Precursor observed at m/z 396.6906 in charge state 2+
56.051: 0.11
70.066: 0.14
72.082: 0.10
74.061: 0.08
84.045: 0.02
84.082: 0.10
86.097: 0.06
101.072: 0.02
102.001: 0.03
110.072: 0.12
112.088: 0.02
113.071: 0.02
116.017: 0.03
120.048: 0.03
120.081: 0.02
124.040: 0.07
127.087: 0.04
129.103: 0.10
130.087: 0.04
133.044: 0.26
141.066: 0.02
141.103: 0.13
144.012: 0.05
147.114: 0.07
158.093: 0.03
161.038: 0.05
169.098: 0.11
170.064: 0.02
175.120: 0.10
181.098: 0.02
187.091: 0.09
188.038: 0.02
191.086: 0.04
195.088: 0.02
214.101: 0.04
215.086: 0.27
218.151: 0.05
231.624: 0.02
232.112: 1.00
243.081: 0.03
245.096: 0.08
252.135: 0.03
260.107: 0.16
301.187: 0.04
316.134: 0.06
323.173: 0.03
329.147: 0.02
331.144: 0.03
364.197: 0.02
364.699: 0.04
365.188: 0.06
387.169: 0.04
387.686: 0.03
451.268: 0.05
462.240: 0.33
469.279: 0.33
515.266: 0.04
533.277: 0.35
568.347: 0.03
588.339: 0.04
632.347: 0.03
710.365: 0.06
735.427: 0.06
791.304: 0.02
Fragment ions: y1 +K at 147.11; y2 +A at 218.15; y3 +M[Oxidation] at 365.19; y4 +P at 462.24; y4^2 at 231.62; y5 +A at 533.28; y6 +V at 632.35; b2 +C[Carbamidomethyl]V at 260.11; b3 +A at 331.14; y1-H2O at 129.10; y1-NH3 at 130.09; y3-CH4SO at 301.19; y5-CH4SO at 469.28; y6-CH4SO at 568.35; a1 at 133.04; a2 at 232.11; precursor-H2O^2 at 387.69; int. AP-CO at 141.10; int. AP at 169.10; int. PM[Oxidation] at 245.10; int. APM[Oxidation] at 316.13; int. APM[Oxidation]A at 387.17; immonium P at 70.07; immonium V at 72.08; immonium K-NH3 at 84.08
Rank 1: C[Carbamidomethyl]VAPM[Oxidation]AK - 99%
Molecular formula: C32H57N9O10S2
Share of listed intensity explained: 66%
Bond coverage: 6 of 6
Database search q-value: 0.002
From protein: Glyceraldehyde-3-phosphate dehydrogenase 2 (gap2, A0ABY3Z951)
Residues: 157-163
Organism: Streptomyces rimosus
Precursor neutral mass: 791.367 Da
Cleavage: one end was not made by the enzyme

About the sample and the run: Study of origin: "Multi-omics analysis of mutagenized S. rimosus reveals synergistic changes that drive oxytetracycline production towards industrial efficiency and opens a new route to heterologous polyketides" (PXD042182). Sample from Streptomyces rimosus subsp. rimosus. Experimental condition: material: cells. Cleavage enzyme: trypsin. The measurements were made on Q Exactive HF. Where isotope peaks gave a fragment's charge, it was converted to its singly charged m/z.